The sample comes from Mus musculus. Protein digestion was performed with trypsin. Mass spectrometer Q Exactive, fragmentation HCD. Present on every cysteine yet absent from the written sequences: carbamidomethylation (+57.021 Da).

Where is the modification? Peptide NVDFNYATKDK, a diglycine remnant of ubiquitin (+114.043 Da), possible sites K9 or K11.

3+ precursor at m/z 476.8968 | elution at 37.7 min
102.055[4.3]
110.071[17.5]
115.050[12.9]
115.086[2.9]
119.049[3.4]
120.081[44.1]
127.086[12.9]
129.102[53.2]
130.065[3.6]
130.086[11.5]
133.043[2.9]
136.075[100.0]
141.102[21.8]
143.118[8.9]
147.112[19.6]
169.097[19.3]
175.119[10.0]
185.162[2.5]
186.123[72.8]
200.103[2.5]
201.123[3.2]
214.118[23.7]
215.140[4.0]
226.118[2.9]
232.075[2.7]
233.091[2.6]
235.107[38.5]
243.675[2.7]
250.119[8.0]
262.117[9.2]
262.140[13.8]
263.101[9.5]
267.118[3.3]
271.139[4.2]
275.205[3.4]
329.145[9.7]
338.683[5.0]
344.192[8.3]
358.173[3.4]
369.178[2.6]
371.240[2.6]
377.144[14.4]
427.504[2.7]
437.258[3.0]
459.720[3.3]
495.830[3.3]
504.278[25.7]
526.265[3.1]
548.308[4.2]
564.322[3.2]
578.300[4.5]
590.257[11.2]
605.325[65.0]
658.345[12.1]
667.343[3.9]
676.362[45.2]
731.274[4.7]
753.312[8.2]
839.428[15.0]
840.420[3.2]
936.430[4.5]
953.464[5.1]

The site that agrees with y1 at 147.112 and y2 at 262.140 is K9 and not K11. The modified residue is K9: NVDFNYATK(gg)DK.

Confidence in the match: 0.99
Labelled peaks:
mz,ion
120.081,imm. F
129.102,y1-H2O
130.086,y1-NH3
136.075,imm. Y
147.112,y1
186.123,a2
214.118,b2
235.107,int. YA
262.117,int. FN
262.140,y2
263.101,int. DF
329.145,b3
338.683,y5^2
344.192,int. TK(gg)
358.173,int. K(gg)D
377.144,int. DFN
504.278,y3
590.257,b5
605.325,y4
658.345,y5-H2O
676.362,y5
753.312,b6
839.428,y6
936.430,y7-NH3
953.464,y7